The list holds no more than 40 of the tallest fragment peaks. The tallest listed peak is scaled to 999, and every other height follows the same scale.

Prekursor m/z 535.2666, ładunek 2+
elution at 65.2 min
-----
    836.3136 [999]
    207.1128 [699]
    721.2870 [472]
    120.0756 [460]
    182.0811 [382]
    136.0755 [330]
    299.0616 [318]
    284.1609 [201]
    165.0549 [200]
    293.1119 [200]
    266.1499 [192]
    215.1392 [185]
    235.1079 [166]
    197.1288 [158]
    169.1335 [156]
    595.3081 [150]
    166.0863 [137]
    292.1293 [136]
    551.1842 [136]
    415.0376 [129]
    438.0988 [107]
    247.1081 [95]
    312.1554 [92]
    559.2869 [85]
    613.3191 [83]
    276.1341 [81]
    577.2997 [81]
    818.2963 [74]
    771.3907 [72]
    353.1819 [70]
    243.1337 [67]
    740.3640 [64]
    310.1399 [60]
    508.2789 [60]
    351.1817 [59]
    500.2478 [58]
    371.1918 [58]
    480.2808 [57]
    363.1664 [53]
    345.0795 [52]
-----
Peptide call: ELSPVSFQY [99%]
Modified residues: none
Calculated monoisotopic mass: 1068.5128 Da
Taxon: Homo sapiens
Observed mass: 1068.519 Da
Order taken from the database: E1-L2, P4-S6
Fragment ions: 182.0811 y1; 310.1399 y2; 740.3640 y6; 243.1337 b2; 613.3191 b6; 292.1293 y2-18; 293.1119 y2-17; 312.1554 b3-18; 508.2789 b5-18; 595.3081 b6-18; 215.1392 a2; 266.1499 int SPV-18; 284.1609 int SPV; 363.1664 int SFQ; 371.1918 int SPVS; 559.2869 int PVSFQ; 136.0755 immonium Y

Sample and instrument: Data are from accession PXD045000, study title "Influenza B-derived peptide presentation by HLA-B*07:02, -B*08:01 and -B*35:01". Sample from Homo sapiens. The peptides went into the measurement without being digested by a protease. Measured on Q Exactive.